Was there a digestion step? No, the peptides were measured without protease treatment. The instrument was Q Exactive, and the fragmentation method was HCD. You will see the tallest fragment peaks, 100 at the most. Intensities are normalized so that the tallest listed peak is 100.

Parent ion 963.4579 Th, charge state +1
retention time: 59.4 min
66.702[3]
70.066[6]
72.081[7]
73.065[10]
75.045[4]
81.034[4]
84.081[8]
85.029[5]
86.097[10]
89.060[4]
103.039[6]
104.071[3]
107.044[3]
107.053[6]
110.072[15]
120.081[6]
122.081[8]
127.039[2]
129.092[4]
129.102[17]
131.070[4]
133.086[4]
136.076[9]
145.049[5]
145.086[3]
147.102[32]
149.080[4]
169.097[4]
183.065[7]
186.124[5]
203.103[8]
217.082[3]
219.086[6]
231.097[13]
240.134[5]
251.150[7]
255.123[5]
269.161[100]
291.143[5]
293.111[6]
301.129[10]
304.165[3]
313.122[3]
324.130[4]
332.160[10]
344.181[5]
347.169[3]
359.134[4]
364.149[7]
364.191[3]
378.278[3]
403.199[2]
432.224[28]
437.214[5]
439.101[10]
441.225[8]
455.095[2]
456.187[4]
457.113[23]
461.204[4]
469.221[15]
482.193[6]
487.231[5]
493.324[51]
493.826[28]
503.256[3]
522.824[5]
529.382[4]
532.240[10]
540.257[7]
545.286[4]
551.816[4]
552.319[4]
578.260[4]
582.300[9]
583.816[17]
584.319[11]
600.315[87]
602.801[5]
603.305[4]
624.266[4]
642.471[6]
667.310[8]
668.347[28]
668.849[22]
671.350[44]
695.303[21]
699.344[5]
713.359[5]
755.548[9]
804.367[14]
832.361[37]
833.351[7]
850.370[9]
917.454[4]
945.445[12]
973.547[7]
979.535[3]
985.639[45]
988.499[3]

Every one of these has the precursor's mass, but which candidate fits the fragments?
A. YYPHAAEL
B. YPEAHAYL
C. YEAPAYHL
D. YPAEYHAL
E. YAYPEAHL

C

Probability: 99%
Peaks accounted for:
mz,ion
269.161,y2
600.315,y5
671.350,y6
832.361,b7
432.224,y3
695.303,b6
110.072,imm(H)
469.221,PAYH internal
804.367,a7
945.445,precursor-H2O
86.097,imm(L/I)
332.160,PAY internal
532.240,b5
136.076,imm(Y)
667.310,a6
364.149,b3
251.150,y2-H2O
70.066,imm(P)
293.111,b2
240.134,APA internal
461.204,b4
503.256,y4
403.199,APAY internal